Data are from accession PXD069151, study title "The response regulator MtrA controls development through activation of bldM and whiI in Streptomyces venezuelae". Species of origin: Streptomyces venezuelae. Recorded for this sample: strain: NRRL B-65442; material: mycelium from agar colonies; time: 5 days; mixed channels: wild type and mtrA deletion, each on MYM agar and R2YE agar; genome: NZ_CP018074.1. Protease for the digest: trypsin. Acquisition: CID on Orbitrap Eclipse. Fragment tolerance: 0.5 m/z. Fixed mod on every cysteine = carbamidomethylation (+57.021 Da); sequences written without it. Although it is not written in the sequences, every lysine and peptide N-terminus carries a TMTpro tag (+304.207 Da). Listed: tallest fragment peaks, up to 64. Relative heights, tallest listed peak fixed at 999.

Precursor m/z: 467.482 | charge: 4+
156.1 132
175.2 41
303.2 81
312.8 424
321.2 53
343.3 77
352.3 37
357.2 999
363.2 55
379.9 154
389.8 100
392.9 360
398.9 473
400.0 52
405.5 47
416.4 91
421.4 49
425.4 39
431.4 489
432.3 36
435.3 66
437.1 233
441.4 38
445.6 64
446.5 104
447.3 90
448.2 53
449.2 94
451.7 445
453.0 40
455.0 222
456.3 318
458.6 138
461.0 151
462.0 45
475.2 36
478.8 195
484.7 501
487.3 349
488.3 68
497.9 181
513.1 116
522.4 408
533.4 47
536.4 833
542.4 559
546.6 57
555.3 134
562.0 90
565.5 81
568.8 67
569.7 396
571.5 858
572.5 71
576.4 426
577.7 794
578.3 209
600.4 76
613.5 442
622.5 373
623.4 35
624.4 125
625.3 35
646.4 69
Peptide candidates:
  AAEHAGDDATHAIFH: 0.99
PTMs: only the fixed ones; Molecular formula: C75[13C]7H120N22[15N]2O26; Intensity explained: 61%; Precursor neutral mass: 1865.899 Da
Interpreted peaks:
m/z 156.1: y1
m/z 303.2: y2
m/z 357.2: b4(2+)
m/z 389.8: y7-H2O(2+)
m/z 392.9: b5(2+)
m/z 398.9: y7(2+)
m/z 416.4: y3
m/z 431.4: y12(3+)
m/z 456.3: y8(2+)
m/z 478.8: b7(2+)
m/z 484.7: b12(3+)
m/z 487.3: y4
m/z 488.3: y4 13C
m/z 536.4: b8(2+)
m/z 542.4: y10(2+)
m/z 571.5: b14(3+) or b9(2+)
m/z 576.4: b3
m/z 577.7: y11(2+)
m/z 622.5: b10(2+)
m/z 624.4: y5
m/z 625.3: y5 13C
m/z 646.4: y12(2+)